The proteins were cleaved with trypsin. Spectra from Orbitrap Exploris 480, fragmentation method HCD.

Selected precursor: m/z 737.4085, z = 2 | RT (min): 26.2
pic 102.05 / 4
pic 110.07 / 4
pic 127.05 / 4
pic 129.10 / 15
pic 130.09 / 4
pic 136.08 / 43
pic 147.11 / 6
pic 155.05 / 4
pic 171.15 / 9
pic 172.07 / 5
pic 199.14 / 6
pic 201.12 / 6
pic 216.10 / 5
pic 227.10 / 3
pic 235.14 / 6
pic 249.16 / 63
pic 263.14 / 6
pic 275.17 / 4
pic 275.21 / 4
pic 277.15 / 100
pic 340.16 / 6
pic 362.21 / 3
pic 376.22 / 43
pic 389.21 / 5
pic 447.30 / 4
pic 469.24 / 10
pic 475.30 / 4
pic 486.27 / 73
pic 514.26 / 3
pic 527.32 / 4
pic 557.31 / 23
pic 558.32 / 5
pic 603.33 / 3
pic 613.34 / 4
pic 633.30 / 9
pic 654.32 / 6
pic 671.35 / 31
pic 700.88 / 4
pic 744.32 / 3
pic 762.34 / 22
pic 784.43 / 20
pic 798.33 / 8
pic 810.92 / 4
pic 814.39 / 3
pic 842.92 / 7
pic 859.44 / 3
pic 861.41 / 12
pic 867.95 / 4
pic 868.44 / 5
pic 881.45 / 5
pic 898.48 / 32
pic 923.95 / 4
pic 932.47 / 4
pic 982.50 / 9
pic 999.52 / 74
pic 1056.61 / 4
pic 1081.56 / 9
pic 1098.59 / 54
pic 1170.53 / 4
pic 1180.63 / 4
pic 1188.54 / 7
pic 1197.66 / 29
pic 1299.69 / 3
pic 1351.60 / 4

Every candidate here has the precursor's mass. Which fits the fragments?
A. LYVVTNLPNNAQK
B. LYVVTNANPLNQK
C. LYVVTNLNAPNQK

Best fit: C

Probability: 99%
Annotated peaks:
277.15,b2
999.52,y9
486.27,y4
249.16,a2
1098.59,y10
136.08,immonium Y
376.22,b3
898.48,y8
671.35,y6
1197.66,y11
557.31,y5
784.43,y7
129.10,y1-18
469.24,y4-17
982.50,y9-17
171.15,internal-VV-28
1081.56,y10-17
263.14,internal-YV
147.11,y1
199.14,internal-VV
340.16,internal-PNQ
235.14,internal-YV-28
654.32,y6-17
201.12,internal-VT
216.10,internal-TN
881.45,y8-17
389.21,y3
1180.63,y11-17
130.09,y1-17
275.17,y2
475.30,b4
447.30,a4
362.21,internal-YVV
Probably mixed in: TTMPHFVTESGYVENENTR/3 at m/z 738.00, with y5 633.30, y6 762.34, b7 814.39, y7 861.41, b11 1188.54, b12 1351.60